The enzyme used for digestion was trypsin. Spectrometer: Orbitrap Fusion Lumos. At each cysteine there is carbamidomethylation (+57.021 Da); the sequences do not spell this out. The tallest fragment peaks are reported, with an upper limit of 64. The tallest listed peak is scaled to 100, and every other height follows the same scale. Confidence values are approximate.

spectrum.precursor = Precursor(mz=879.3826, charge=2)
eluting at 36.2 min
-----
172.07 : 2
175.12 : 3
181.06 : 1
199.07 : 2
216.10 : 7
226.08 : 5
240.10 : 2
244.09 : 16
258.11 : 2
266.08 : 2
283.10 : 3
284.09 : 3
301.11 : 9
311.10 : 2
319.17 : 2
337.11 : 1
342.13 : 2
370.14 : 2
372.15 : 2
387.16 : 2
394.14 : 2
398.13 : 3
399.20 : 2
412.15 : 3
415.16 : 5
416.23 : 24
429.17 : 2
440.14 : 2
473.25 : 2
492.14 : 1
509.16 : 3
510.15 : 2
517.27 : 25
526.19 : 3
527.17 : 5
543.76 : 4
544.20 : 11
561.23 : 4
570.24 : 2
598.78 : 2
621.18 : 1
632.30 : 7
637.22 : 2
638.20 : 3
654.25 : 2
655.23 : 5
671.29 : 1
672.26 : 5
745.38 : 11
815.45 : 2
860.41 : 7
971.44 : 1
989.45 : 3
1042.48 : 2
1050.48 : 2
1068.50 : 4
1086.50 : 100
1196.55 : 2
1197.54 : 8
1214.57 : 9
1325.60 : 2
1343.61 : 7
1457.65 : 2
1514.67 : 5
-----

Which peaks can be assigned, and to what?
172.07: GN internal, 175.12: y1, 216.10: a2, 226.08: b2-H2O, 240.10: EQ-H2O internal, 244.09: b2, 258.11: EQ internal, 283.10: b3-H2O, 284.09: b3-NH3, 301.11: b3, 319.17: y3, 342.13: PED internal, 372.15: NEQ internal, 387.16: a4, 398.13: b4-NH3, 399.20: y4-NH3, 415.16: b4, 416.23: y4, 429.17: GNEQ internal, 517.27: y5, 526.19: b5-H2O, 527.17: b5-NH3, 543.76: y10++, 544.20: b5, 570.24: PEDLD internal, 598.78: y11-H2O++, 632.30: y6, 654.25: b6-H2O, 655.23: b6-NH3, 671.29: PEDLDT internal, 672.26: b6, 745.38: y7, 860.41: y8, 971.44: y9-H2O, 989.45: y9, 1068.50: y10-H2O, 1086.50: y10, 1196.55: y11-H2O, 1197.54: y11-NH3, 1214.57: y11, 1325.60: y12-H2O, 1343.61: y12, 1457.65: y13, 1514.67: y14

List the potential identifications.
NEGNEQPEDLDTPGSR
Match confidence: 0.99

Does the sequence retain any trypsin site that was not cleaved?
Zero missed sites.